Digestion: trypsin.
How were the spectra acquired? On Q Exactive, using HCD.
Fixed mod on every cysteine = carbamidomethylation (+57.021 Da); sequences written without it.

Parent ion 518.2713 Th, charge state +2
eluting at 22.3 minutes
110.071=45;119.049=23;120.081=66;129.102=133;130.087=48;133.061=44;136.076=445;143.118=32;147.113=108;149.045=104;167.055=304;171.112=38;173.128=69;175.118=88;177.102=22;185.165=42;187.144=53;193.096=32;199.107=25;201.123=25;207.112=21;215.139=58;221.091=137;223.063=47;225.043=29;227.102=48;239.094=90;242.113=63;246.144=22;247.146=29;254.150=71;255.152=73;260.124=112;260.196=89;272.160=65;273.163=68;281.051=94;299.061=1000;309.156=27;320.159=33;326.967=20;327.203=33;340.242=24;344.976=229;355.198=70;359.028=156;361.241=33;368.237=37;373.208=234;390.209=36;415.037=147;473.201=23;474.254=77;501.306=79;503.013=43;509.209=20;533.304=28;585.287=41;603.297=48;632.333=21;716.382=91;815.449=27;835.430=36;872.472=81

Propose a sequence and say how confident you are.
YGVIETPEK
Match probability: 99%

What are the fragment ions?
m/z 129.10: y1-H2O
m/z 130.09: y1-NH3
m/z 136.08: immonium Y
m/z 147.11: y1
m/z 193.10: a2
m/z 221.09: b2
m/z 320.16: b3
m/z 355.20: y3-H2O
m/z 373.21: y3
m/z 474.25: y4
m/z 585.29: y5-H2O
m/z 603.30: y5
m/z 716.38: y6
m/z 815.45: y7
m/z 872.47: y8

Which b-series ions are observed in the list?
b2 and b3.

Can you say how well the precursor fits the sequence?
The m/z calculates to 518.2715, so the error is -0.4 ppm.

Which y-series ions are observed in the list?
y1, y3, y4, y5, y6, y7 and y8.